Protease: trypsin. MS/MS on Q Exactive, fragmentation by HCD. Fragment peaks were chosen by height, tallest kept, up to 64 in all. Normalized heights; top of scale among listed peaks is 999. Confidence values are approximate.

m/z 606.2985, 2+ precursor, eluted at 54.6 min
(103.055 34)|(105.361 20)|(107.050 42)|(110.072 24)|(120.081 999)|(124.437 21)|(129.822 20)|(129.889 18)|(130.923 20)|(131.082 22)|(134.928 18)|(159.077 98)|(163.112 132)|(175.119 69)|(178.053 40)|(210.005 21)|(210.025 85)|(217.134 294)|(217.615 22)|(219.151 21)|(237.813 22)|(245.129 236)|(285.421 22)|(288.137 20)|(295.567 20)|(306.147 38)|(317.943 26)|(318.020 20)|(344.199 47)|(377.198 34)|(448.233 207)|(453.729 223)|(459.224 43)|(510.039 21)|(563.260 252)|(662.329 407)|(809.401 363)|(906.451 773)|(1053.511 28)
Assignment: TGFPFVDAAMR
Estimated confidence: 99%
PTMs: none; Molecular formula: C55H82N14O15S; Monoisotopic mass: 1210.5805 Da; Bond coverage: 8 of 10; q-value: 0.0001; Measured neutral mass: 1210.582 Da
Identified fragments:
ion	m/z
y(1)	175.119
y(3)	377.198
y(4)	448.233
y(5)	563.260
y(6)	662.329
y(7)	809.401
y(8) 2+	453.729
y(9)	1053.511
b(2)	159.077
b(3)	306.147
b(3)-H2O	288.137
a(2)	131.082
int. FP-CO	217.134
int. FP	245.129
int. PFV	344.199
int. PFVD	459.224
imm F	120.081